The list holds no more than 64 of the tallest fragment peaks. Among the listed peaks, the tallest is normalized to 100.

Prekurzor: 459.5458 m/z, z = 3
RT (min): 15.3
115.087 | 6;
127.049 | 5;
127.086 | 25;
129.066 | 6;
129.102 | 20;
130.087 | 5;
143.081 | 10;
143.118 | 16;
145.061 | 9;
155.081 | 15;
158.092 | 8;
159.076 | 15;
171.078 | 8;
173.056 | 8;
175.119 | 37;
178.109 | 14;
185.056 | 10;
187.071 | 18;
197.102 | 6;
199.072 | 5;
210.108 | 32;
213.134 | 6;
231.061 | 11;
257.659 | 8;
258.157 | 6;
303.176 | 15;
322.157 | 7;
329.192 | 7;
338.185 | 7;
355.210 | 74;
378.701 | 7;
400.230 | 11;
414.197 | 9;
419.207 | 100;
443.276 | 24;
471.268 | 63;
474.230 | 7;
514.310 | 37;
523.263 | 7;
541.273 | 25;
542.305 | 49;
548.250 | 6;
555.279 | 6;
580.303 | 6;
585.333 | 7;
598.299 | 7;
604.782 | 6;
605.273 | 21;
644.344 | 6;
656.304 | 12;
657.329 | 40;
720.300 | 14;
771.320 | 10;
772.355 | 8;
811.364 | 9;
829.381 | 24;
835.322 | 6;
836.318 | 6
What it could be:
- GRVSAADN(+0.98)GEPM(+15.99)R [0.60]
- GRVSAADN(+0.98)GEP(+15.99)MR [0.35]
Protein's organism: Homo sapiens; Measured neutral mass: 1375.616 Da
Peak annotations (first sequence):
- 115.09: internal-AA-CO
- 143.08: internal-AA
- 145.06: internal-N(+0.98)G-CO
- 158.09: y_1-NH3
- 159.08: internal-SA
- 173.06: internal-N(+0.98)G
- 175.12: y_1
- 178.11: y_3-CH4SO++
- 187.07: internal-AD
- 197.10: b_2-NH3
- 210.11: y_3++
- 231.06: internal-DN(+0.98)
- 258.16: y_2-CH4SO
- 322.16: y_2
- 355.21: y_3-CH4SO
- 400.23: b_4
- 419.21: y_3
- 443.28: a_5
- 471.27: b_5
- 514.31: a_6
- 541.27: y_5-CH4SO
- 542.31: b_6
- 548.25: y_4
- 605.27: y_5
- 656.30: y_6-CH4SO
- 657.33: b_7
- 720.30: y_6
- 772.36: b_8
- 811.36: b_9-H2O
- 829.38: b_9
- 835.32: y_7
- 836.32: y_7 13C

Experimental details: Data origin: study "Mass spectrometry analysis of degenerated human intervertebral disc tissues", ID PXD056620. The sample originates from Homo sapiens. Sample conditions: material: intervertebral disc; clinical group: degenerative disc disease. For digestion, trypsin was used. Instrument = Q Exactive HF; fragmentation = HCD.